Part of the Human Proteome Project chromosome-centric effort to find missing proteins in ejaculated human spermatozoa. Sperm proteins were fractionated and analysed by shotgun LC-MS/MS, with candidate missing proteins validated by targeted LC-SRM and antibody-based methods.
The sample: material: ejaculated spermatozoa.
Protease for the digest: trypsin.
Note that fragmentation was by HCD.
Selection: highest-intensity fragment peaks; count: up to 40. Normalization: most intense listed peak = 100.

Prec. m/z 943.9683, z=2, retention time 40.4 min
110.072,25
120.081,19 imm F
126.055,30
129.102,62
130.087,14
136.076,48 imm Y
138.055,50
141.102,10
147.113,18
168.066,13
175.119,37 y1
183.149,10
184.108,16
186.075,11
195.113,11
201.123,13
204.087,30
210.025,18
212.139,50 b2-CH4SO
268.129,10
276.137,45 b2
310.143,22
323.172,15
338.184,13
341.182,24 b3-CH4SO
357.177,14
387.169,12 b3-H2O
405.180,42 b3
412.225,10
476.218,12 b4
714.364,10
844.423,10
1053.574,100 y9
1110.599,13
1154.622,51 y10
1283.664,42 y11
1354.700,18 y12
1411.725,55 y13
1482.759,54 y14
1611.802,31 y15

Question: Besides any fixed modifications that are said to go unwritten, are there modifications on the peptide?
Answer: Reportable modification: yes; oxidation on M1.

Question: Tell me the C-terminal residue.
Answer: Arginine, i.e. R.

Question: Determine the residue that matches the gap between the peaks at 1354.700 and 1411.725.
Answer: Gap: 57.025 | Match: glycine (G) | Residue mass: 57.021

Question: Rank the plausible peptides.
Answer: {"M[Oxidation]KEAGAETPSFYSALLR": "99%"}

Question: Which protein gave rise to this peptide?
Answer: EF-hand calcium-binding domain-containing protein 6 (EFCAB6, Q5THR3), residues 1411 to 1427.

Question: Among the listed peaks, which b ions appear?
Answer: b2, b3 and b4.

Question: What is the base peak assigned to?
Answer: Ion y9 is the peak at m/z 1053.574: the last 9 residues (PSFYSALLR), charge 1+.